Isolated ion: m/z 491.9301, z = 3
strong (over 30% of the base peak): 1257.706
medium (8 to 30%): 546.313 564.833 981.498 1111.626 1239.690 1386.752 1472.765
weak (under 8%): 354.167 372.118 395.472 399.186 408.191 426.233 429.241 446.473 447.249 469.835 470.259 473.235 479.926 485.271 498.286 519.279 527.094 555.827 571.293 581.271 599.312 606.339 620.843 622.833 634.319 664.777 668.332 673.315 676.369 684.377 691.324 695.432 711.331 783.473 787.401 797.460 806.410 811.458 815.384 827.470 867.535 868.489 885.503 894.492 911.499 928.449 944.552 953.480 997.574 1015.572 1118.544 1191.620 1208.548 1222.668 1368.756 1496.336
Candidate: SEELAREIVGKDK
Estimated probability: 0.99
Mods: none; Formula: C62H108N18O23; Calculated monoisotopic mass: 1472.7835 Da; Backbone bonds with an ion: 8 of 12; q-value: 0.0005; Taxon: Rattus norvegicus
Marked peaks:
y11 1257.706
y10^2+ 564.833
y11-18 1239.690
y12 1386.752
y5 546.313
y10-17 1111.626
y12-18 1368.756
y9 1015.572
int(ELAR) 470.259
y4 447.249
y4-18 429.241
b7-18^2+ 399.186
b7 815.384
y10-18^2+ 555.827
b8 928.449
y9-18 997.574
b7^2+ 408.191
b6-18 668.332
y11-17^2+ 620.843
y8 944.552

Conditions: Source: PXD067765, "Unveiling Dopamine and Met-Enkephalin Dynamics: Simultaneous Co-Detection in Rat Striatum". Organism(s): Rattus norvegicus. Sample conditions: material: striatal slice releasate; extract: C18 microbead capture. Protease digestion: not performed. What were the spectra measured on? timsTOF Pro 2.